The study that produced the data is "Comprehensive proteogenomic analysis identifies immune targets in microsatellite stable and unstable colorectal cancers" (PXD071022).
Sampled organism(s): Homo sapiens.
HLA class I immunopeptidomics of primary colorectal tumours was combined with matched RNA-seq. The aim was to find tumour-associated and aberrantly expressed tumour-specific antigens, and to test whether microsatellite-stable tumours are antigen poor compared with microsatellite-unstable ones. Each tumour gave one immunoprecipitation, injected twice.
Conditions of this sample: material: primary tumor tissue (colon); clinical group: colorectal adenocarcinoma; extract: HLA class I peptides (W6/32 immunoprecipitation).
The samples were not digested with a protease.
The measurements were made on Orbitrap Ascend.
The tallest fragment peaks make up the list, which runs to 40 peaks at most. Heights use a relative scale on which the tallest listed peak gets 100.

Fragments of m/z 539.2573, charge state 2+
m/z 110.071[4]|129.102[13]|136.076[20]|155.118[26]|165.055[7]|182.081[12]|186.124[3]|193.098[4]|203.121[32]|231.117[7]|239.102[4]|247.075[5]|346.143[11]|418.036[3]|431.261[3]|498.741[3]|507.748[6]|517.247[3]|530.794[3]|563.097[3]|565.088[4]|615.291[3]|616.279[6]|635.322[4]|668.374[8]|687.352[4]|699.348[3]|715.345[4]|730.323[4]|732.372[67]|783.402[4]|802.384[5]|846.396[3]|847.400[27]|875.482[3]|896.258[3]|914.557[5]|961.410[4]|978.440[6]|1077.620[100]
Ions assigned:
mz,ion
635.32,y5
732.37,y6 +P
847.40,y7 +D
978.44,y8 +M
231.12,b2 +VM
346.14,b3 +D
699.35,b6 +PKQ
668.37,y6-CH4SO
715.35,y6-NH3
783.40,y7-CH4SO
961.41,y8-NH3
203.12,a2
615.29,PKQM[+15.9949]N internal
Rank 1: VMDPKQM[+15.9949]NV, 99%
Mods: oxidation on M7 | Chemical formula: C44H76N12O15S2 | Precursor error: +0.6 ppm | Matched intensity: 41% | Protein: Carboxypeptidase Q (CPQ, Q9Y646) | Location: 442-450 | Taxon: Homo sapiens | Precursor neutral mass: 1076.500 Da